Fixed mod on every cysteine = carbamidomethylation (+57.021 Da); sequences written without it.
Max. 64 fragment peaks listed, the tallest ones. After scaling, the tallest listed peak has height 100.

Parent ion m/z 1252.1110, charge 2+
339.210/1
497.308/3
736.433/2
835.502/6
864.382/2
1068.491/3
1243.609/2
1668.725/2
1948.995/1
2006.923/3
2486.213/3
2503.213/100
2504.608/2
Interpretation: VGVLQPAAVSVYEYYDQTNCVK
Confidence: 0.60
Precursor neutral mass: 2502.207 Da
Peaks accounted for: {"prec+": 2503.213, "b9+": 835.502, "b5+": 497.308, "y17+": 2006.923, "b8+": 736.433, "y7+": 864.382, "prec-NH3++": 1243.609, "y13+": 1668.725}

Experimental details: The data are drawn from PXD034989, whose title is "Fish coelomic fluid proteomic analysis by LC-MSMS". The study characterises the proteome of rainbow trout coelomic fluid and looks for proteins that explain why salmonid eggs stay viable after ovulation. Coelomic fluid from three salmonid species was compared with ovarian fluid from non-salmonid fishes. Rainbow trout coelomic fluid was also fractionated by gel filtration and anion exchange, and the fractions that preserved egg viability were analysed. Proteins were proteolysed with trypsin. Spectrometer: timsTOF Pro.